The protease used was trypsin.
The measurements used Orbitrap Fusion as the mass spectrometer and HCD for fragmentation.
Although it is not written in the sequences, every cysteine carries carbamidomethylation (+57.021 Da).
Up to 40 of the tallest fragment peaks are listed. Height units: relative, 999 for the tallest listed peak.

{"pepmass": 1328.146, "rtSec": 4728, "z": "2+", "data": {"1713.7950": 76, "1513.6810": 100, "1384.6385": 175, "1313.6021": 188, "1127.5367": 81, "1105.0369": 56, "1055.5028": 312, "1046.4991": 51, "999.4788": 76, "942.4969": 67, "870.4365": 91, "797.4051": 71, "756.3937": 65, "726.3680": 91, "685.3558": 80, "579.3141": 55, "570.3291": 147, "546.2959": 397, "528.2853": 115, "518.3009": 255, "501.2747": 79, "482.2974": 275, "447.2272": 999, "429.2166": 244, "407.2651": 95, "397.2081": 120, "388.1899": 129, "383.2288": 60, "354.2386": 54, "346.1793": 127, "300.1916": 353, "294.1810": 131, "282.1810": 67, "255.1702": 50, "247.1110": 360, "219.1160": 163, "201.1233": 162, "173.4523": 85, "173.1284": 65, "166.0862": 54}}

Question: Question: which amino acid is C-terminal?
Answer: Lysine (K)

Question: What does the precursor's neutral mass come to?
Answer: That works out to 2654.277 Da: (m/z − 1.00728) × 2.

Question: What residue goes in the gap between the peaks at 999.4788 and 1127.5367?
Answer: The gap amounts to 128.0579; the matching residue is glutamine (Q) at residue mass 128.0586.

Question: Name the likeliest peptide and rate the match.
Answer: SLVM(ox)VPLGESLEAGEQENADYLFK (very strong)

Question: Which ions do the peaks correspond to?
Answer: 447.2272 [b4], 546.2959 [b5], 247.1110 [int. VM(ox)], 300.1916 [b3], 1055.5028 [y19^2], 482.2974 [b5-CH4SO], 518.3009 [a5], 429.2166 [b4-H2O], 1313.6021 [y11], 1384.6385 [y12], 219.1160 [int. VM(ox)-CO], 201.1233 [b2], 570.3291 [y4], 294.1810 [y2], 346.1793 [int. VM(ox)V], 397.2081 [int. PLGE], 528.2853 [b5-H2O], 1513.6810 [y13], 407.2651 [y3], 870.4365 [y7], 1127.5367 [y9], 685.3558 [y5], 1713.7950 [y15], 999.4788 [y8], 942.4969 [b9], 282.1810 [b3-H2O], 756.3937 [y6], 173.1284 [a2], 383.2288 [b4-CH4SO], 1105.0369 [y20^2], 1046.4991 [y19-H2O^2]

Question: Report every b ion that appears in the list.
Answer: b2, b3, b4, b5 and b9.

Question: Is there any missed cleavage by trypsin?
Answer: Zero.

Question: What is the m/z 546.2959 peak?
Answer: The annotation at m/z 546.2959 is b5, which stands for the first 5 residues (SLVMV), charge 1+.